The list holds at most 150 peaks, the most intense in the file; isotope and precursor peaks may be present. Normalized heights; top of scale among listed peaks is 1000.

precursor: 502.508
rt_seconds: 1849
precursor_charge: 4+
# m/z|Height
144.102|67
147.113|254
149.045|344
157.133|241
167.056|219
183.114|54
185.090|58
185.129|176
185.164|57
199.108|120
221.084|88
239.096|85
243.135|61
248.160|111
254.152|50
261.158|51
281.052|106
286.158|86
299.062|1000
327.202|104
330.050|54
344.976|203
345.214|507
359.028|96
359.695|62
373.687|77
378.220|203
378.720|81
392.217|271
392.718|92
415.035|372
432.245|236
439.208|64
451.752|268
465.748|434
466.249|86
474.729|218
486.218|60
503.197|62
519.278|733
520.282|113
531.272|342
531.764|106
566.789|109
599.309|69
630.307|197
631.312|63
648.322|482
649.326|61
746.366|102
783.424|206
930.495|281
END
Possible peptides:
1) LAPHHNIFMANLESSPTK | 99%
Modified residues: none
Theoretical neutral mass: 2006.0044 Da
Explained intensity: 57%
Protein: SWI5-dependent HO expression protein 3 (SHE3, P38272)
Taxon: Saccharomyces cerevisiae
Observed mass: 2006.003 Da
Order taken from the database: L1-A2, P3-I7, N11-L12
Fragment matches: y1 = 147.113, a2 = 157.133, b2 = 185.129, int. PT = 199.108, int. LE = 243.135, y2 = 248.160, int. IF = 261.158, y3-H2O = 327.202, y3 = 345.214, b7++ = 392.217, b7++ isotope = 392.718, y4 = 432.245, b8++ = 465.748, b8++ isotope = 466.249, int. PHHN = 486.218, y5 = 519.278, y5 isotope = 520.282, b9++ = 531.272, b10++ = 566.789, int. PHHNI = 599.309, y6-H2O = 630.307, y6-H2O isotope = 631.312, y6 = 648.322, y6 isotope = 649.326, b7 = 783.424, b8 = 930.495

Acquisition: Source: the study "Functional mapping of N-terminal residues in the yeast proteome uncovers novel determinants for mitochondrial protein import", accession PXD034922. The sample comes from Saccharomyces cerevisiae. The study tests whether N-terminal acetyltransferases NatA, NatB and NatC bind translating ribosomes that make specific sets of proteins, especially mitochondrial precursors for NatC. Protein A-tagged catalytic subunits (Ard1p, Nat3p, Mak3p) were immunoprecipitated by selective translating ribosome affinity purification, with an untagged strain as control. Co-purified proteins were identified by label-free LC-MS/MS in two independent experiments. IgG affinity purification of protein A-tagged NAT subunits with ribosomes; overnight trypsin digestion; nanoLC C18 50 cm column, 98 min gradient; Q Exactive Plus, positive mode, Top20 data-dependent HCD. The sample: strain: BY4741; material: cells; genotype: ARD1-protein A tagged; treatment: bait Ard1p (NatA); extract: IgG affinity purification of translating ribosomes (sel-TRAP). Proteins were subjected to digestion with trypsin. The technique used to fragment the peptides was HCD.